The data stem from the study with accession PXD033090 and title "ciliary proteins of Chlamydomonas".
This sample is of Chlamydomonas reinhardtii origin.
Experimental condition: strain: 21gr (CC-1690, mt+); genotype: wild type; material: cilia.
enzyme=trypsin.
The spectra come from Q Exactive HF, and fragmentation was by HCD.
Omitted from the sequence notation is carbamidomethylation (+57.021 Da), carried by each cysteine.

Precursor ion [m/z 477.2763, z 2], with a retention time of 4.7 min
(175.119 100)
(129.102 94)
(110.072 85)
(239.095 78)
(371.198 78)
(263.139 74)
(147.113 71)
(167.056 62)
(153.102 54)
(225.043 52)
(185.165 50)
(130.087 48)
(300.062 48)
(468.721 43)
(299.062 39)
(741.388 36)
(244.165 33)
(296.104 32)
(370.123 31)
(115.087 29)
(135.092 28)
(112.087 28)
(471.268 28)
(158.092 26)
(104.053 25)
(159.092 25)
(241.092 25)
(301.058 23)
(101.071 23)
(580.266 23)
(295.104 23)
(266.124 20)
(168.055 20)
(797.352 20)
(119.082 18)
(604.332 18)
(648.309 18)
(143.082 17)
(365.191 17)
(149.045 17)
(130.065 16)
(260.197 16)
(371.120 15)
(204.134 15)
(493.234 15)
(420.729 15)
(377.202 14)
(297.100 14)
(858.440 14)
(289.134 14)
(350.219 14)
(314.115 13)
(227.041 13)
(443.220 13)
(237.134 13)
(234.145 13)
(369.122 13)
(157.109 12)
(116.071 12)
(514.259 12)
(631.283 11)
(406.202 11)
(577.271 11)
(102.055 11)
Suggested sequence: IVHQVTEK, confident, 99%
Modifications: none
Calculated mass: 952.5342 Da
Precursor mass error: +4.1 ppm
Matched intensity: 30%
Cleavages seen: 5 of 7
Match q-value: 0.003
Source protein: Carbonic anhydrase 1 (CAH1, P20507)
Species: Chlamydomonas reinhardtii
Measured neutral mass: 952.538 Da
Termini: one end was not made by the enzyme
Order not shown by the fragments: Q4-V5, T6-E7
Peak identities:
(175.119 100) none
(129.102 94) y1-H2O
(110.072 85) imm H
(239.095 78) none
(371.198 78) y6++
(263.139 74) none
(147.113 71) y1
(167.056 62) none
(153.102 54) none
(225.043 52) none
(185.165 50) a2
(130.087 48) y1-NH3
(300.062 48) none
(468.721 43) none
(299.062 39) none
(741.388 36) y6
(244.165 33) none
(296.104 32) none
(370.123 31) none
(115.087 29) none
(135.092 28) none
(112.087 28) none
(471.268 28) none
(158.092 26) none
(104.053 25) none
(159.092 25) none
(241.092 25) none
(301.058 23) none
(101.071 23) imm Q
(580.266 23) none
(295.104 23) none
(266.124 20) none
(168.055 20) none
(797.352 20) none
(119.082 18) none
(604.332 18) y5
(648.309 18) none
(143.082 17) none
(365.191 17) int(VHQ)
(149.045 17) none
(130.065 16) none
(260.197 16) none
(371.120 15) none
(204.134 15) none
(493.234 15) none
(420.729 15) y7++
(377.202 14) y3
(297.100 14) none
(858.440 14) none
(289.134 14) none
(350.219 14) b3
(314.115 13) none
(227.041 13) none
(443.220 13) none
(237.134 13) none
(234.145 13) none
(369.122 13) none
(157.109 12) none
(116.071 12) none
(514.259 12) none
(631.283 11) none
(406.202 11) none
(577.271 11) none
(102.055 11) imm E